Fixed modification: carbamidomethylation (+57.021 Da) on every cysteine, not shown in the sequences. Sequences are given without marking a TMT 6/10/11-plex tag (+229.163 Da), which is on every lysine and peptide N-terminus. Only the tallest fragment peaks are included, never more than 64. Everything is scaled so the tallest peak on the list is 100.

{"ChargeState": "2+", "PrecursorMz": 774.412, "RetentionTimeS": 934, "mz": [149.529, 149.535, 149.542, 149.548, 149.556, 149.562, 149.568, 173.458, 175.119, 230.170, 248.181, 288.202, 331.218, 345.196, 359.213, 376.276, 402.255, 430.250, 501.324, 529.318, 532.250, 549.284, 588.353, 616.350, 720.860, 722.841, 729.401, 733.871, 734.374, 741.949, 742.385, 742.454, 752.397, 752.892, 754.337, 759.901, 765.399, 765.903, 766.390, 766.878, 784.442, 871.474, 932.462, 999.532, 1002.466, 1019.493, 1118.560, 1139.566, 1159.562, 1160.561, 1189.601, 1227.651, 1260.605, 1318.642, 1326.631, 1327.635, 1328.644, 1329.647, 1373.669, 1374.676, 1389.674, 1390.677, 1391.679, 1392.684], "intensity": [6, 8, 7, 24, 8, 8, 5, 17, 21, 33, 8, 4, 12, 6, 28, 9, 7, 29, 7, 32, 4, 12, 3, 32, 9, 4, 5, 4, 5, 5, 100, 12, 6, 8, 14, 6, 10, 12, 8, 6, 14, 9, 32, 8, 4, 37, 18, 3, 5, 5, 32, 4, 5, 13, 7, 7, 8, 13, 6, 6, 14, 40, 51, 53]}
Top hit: EAVSPASQCTLR
Confidence in the match: 90%
Close rivals: none close
Intensity explained: 44%
Bonds covered: 10 of 11
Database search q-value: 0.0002
Residues whose order the peaks leave open: P5-A6
Ions assigned: 175.119 = y1, 230.170 = whole tag, 288.202 = y2, 331.218 = a1, 359.213 = b1, 402.255 = a2, 430.250 = b2, 501.324 = a3, 529.318 = b3, 532.250 = y4-NH3, 549.284 = y4, 588.353 = a4, 616.350 = b4, 765.399 = prec-H2O 2+, 765.903 = prec-H2O 2+ M+1, 784.442 = b6, 871.474 = b7, 932.462 = y8, 999.532 = b8, 1002.466 = y9-NH3, 1019.493 = y9, 1118.560 = y10, 1159.562 = b9, 1160.561 = b9 M+1, 1189.601 = y11, 1260.605 = b10

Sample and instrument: This one is from Homo sapiens. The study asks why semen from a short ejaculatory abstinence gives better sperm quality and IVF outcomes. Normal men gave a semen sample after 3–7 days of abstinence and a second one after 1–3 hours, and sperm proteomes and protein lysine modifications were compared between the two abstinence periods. Sample conditions: material: sperm from semen; clinical group: normal. Proteins were digested with trypsin. Spectra were recorded on Orbitrap Fusion using HCD fragmentation.